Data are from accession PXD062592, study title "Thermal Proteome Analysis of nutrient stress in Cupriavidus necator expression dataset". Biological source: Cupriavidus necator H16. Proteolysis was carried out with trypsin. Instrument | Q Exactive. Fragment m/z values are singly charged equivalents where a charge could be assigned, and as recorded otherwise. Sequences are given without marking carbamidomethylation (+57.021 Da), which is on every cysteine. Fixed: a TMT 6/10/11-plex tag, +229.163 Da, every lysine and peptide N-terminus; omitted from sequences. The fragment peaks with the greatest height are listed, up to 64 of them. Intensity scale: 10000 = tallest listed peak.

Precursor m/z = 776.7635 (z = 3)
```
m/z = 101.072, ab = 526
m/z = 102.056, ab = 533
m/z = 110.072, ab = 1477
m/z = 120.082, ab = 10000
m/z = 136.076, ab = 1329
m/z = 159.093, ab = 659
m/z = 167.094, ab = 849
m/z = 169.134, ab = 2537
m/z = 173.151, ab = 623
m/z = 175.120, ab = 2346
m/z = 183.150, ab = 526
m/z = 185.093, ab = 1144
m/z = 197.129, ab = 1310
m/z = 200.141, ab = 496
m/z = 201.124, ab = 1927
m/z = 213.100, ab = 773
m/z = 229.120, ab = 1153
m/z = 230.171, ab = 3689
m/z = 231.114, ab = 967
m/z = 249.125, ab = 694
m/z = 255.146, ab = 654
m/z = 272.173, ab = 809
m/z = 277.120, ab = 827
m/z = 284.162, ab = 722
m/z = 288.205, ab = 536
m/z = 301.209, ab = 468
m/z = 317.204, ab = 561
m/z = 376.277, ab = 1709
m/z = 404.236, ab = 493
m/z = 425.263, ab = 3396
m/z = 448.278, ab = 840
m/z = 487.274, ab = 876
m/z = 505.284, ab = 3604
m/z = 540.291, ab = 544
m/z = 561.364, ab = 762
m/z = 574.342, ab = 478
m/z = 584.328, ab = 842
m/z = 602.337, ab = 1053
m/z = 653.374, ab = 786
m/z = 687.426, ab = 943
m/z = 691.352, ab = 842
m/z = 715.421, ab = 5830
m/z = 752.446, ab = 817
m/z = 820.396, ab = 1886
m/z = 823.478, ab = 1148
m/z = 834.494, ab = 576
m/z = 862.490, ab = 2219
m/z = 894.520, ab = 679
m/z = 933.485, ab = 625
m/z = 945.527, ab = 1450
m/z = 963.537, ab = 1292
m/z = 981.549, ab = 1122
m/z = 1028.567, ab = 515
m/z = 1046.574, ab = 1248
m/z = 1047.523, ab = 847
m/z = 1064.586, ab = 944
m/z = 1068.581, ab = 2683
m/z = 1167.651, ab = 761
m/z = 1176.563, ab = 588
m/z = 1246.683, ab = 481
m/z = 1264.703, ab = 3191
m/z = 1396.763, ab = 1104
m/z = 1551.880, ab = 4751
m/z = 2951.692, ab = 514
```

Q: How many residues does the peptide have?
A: A total of 20 residues.

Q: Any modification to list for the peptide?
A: No, there is none to report.

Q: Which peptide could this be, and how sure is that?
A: SSTPLFTTPVSSAAVIDHLR
ID confidence: secure
Runners-up: -

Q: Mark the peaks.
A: 175.120 y1 | 288.205 y2 | 425.263 y3 | 540.291 y4 | 653.374 y5 | 752.446 y6 | 823.478 y7 | 894.520 y8 | 981.549 y9 | 1068.581 y10 | 1167.651 y11 | 584.328 y11^2 | 1264.703 y12 | 317.204 b1 | 404.236 b2 | 505.284 b3 | 602.337 b4 | 715.421 b5 | 862.490 b6 | 963.537 b7 | 1064.586 b8 | 487.274 b3-H2O | 945.527 b7-H2O | 1046.574 b8-H2O | 574.342 a4 | 687.426 a5 | 834.494 a6 | 169.134 internal-PV-CO | 197.129 internal-PV | 201.124 internal-ID-CO | 229.120 internal-ID | 231.114 internal-FT-H2O | 249.125 internal-FT | 284.162 internal-PVS | 110.072 imm. H | 120.082 imm. F | 230.171 intact tag

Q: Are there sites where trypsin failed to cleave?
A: None.

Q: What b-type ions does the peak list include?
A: b1, b2, b3, b4, b5, b6, b7 and b8.

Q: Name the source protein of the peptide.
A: HPr kinase/phosphorylase (hprK, Q0KEN8), residues 113 to 132.